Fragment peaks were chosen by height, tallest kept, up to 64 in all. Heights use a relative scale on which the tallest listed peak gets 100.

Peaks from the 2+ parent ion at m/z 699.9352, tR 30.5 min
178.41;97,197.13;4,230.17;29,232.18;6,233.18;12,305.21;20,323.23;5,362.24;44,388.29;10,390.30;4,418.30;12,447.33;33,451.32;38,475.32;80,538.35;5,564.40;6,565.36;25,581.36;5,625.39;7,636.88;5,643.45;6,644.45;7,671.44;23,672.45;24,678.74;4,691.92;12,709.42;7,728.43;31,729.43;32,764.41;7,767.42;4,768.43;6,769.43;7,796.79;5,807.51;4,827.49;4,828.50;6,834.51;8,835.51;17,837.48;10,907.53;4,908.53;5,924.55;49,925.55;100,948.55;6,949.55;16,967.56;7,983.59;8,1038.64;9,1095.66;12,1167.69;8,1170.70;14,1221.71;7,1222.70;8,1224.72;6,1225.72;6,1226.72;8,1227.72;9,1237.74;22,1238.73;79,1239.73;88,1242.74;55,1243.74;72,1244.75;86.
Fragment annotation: y1 +K[+304.2071] 451.32; y2 +N 565.36; y3 +Y 728.43; y4 +V 827.49; y5 +P 924.55; b1 +[+304.2071]-G 362.24; b2 +L 475.32; b4 +PV 671.44; b5 +Y 834.51; b6 +N 948.55; y5-NH3 907.53; a2 447.33; a4 643.45; intact tag 305.21; y5-NH3+i 908.53
Possible identities:
1. [+304.2071]-GLPVYNK[+304.2071] [99%]
Modifications: a TMTpro tag on the N-terminus and a TMTpro tag on K7
Cleavages seen: 6 of 6
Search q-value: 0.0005
Order not fixed by the main ion series: none

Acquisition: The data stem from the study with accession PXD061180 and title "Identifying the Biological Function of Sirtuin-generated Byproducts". The sample was prepared from Homo sapiens. Cleavage enzyme: trypsin. Data were collected with HCD fragmentation on Orbitrap Fusion Lumos.